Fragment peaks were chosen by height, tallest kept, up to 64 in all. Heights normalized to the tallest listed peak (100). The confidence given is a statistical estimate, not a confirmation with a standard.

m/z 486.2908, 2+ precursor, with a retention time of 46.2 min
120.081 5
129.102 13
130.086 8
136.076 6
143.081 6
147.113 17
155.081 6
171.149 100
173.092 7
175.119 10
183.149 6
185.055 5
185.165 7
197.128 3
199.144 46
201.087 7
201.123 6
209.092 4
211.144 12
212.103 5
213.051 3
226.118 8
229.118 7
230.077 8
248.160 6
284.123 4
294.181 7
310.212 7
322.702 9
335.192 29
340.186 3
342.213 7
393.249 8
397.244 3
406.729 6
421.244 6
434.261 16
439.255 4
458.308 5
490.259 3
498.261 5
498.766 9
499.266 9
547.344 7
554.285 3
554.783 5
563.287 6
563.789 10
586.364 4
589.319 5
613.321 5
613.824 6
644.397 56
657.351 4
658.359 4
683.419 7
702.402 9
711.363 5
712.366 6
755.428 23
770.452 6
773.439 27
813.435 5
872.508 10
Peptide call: VVEPLVSTK
Probability: 0.99
Molecular formula: C44H78N10O14; Calculated monoisotopic mass: 970.5699 Da; Error: -2.9 ppm; Share of listed intensity explained: 63%; Backbone bonds with an ion: 8 of 8; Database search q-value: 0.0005; Precursor neutral mass: 970.567 Da; Residues the ladder does not order: none
Ion assignments:
129.10 → y_1-H2O
130.09 → y_1-NH3
147.11 → y_1
171.15 → a_2
183.15 → internal PL-CO
199.14 → b_2
201.12 → internal VE-CO
211.14 → internal PL
229.12 → internal VE
248.16 → y_2
310.21 → internal PLV
322.70 → y_6(2+)
335.19 → y_3
340.19 → internal EPL
397.24 → internal PLVS
434.26 → y_4
439.26 → internal VEPL
547.34 → y_5
644.40 → y_6
755.43 → y_7-H2O
773.44 → y_7
872.51 → y_8

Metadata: This sample is of Marchantia polymorpha origin. Cleaved with trypsin. Instrument used: Orbitrap Exploris 480. Fragmentation used: HCD.